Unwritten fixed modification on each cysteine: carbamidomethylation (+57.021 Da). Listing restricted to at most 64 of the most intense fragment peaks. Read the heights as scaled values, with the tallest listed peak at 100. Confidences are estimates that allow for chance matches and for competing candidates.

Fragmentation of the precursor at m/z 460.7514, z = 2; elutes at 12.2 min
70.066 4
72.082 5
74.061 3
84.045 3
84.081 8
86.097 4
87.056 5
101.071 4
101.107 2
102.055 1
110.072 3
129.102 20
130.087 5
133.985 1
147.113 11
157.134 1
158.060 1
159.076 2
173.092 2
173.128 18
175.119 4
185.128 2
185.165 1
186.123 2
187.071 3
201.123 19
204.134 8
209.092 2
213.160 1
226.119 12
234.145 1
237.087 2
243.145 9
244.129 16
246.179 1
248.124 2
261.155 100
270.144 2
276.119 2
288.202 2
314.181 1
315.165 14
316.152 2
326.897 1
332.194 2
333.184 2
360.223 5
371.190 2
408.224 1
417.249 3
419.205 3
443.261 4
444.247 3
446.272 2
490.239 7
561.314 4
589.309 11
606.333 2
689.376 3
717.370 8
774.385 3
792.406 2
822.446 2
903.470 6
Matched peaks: 129.102 -> y1-H2O | 315.165 -> y3-NH3 | 589.309 -> b5 | 147.113 -> y1 | 717.370 -> b6 | 84.081 -> Imm-K-NH3 | 204.134 -> y2 | 490.239 -> b4 | 130.087 -> y1-NH3 | 72.082 -> Imm-V | 101.071 -> Imm-Q | 561.314 -> a5 | 774.385 -> b7 | 84.045 -> Imm-Q-NH3 | 689.376 -> a6 | 419.205 -> b3 | 186.123 -> y2-H2O | 332.194 -> y3 | 101.107 -> Imm-K | 314.181 -> y3-H2O
Call: RFDAVQGK
P(correct): 99%
Could also be: n/a
Calculated monoisotopic mass: 919.4876 Da
Mass error: +0.7 ppm
Matched intensity: 32%
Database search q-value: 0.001

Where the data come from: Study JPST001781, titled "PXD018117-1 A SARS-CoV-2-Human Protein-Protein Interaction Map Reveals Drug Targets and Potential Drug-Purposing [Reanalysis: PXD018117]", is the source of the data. The proteins were cleaved with trypsin. Spectra from Q Exactive Plus.